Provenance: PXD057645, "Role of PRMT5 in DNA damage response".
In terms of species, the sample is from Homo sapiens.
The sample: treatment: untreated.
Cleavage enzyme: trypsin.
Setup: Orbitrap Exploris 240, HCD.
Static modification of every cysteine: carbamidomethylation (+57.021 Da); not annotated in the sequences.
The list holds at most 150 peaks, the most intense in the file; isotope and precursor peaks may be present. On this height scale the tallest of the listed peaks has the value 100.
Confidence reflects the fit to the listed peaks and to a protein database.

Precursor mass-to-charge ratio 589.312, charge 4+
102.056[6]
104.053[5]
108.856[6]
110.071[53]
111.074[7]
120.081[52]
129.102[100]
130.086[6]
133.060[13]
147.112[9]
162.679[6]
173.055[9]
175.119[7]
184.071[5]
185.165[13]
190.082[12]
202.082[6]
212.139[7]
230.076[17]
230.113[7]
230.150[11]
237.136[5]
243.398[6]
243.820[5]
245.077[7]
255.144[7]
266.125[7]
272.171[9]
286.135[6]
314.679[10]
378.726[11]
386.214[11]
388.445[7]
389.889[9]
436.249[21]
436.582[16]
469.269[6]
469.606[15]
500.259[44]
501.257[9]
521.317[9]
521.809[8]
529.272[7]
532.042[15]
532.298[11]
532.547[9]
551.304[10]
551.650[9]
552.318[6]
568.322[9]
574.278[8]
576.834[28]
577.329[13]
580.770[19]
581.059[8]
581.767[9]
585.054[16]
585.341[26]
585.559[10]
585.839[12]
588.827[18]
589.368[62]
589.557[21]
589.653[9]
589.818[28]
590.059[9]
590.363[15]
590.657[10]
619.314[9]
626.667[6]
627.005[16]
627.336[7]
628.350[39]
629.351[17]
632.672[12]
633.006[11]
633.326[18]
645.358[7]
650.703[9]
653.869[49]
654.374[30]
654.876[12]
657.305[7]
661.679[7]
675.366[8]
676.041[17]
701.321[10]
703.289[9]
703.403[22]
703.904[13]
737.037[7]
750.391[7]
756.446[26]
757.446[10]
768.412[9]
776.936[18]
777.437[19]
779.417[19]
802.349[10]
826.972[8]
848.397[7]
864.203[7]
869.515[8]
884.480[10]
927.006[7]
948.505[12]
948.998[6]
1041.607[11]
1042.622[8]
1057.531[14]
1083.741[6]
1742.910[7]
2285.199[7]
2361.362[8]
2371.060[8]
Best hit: NDTKEDVFVHQTAIKKNNPR
Conf.: firm, 99%
Elemental formula: C101H164N32O33 | Matched intensity: 49% | Bonds covered: 15 of 19 | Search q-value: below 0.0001 | Observed mass: 2353.219 Da
Assigned peaks:
| m/z | ion |
|---|---|
| 110.071 | imm(H) |
| 120.081 | imm(F) |
| 653.869 | y(11) 2+ |
| 500.259 | y(4) |
| 628.350 | y(5) |
| 654.374 | y(11) 2+ isotope |
| 585.341 | y(10) 2+ |
| 756.446 | y(6) |
| 703.403 | y(12) 2+ |
| 436.249 | y(11) 3+ |
| 777.437 | y(13) 2+ isotope |
| 776.936 | y(13) 2+ |
| 230.076 | b(2) |
| 629.351 | y(5) isotope |
| 436.582 | y(11) 3+ isotope |
| 585.054 | parent-NH3 4+ |
| 532.042 | y(18) 4+ |
| 703.904 | y(12) 2+ isotope |
| 654.876 | y(11) 2+ 2nd isotope |
| 632.672 | y(16) 3+ |
| 585.839 | y(10) 2+ isotope |
| 948.505 | y(16) 2+ |
| 230.150 | internal TK |
| 386.214 | y(3) |
| 532.298 | y(18) 4+ isotope |
| 1041.607 | y(9) |
| 633.006 | y(16) 3+ isotope |
| 378.726 | y(6) 2+ |
| 757.446 | y(6) isotope |
| 802.349 | b(7) |
| 314.679 | y(5) 2+ |
| 703.289 | b(6) |
| 272.171 | y(2) |
| 521.317 | y(9) 2+ |
| 532.547 | y(18) 4+ 2nd isotope |
| 675.366 | y(17) 3+ |
| 266.125 | internal HQ |
| 175.119 | y(1) |
| 645.358 | y(11)-NH3 2+ |
| 255.144 | y(2)-NH3 |
| 212.139 | internal TK-H2O |
| 230.113 | b(4) 2+ |
| 657.305 | b(11) 2+ |
| 111.074 | imm(H) isotope |
| 245.077 | internal ED |
| 948.998 | y(16) 2+ isotope |
| 469.269 | y(12) 3+ |
| 102.056 | imm(E) |
| 202.082 | a(2) |
| 237.136 | internal VH |